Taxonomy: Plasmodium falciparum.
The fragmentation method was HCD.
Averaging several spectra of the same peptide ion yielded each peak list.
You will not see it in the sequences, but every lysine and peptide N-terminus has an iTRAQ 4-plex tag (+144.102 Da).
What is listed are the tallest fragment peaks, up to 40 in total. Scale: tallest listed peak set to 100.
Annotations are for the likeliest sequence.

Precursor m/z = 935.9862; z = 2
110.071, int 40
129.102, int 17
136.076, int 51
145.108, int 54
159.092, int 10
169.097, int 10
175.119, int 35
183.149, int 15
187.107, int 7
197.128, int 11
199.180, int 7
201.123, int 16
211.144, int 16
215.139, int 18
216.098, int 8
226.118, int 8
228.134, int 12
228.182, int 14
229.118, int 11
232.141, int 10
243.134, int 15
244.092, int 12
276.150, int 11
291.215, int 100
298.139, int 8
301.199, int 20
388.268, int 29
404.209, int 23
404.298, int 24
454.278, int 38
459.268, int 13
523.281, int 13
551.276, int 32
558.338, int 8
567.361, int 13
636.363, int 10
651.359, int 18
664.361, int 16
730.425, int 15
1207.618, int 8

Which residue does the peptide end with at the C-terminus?
K = lysine.

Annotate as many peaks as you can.
291.22 (y1), 454.28 (y2), 567.36 (y3), 730.43 (y4), 1207.62 (y8), 276.15 (b1), 404.21 (b2), 551.28 (b3), 664.36 (b4), 523.28 (a3), 636.36 (a4), 216.10 (NT internal), 136.08 (imm Y), 145.11 (cleaved tag)

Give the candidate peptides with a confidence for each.
MQFLFNTDYIYK
Conf.: almost certain, 99%
Other candidates: nothing close

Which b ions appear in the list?
b1, b2, b3 and b4.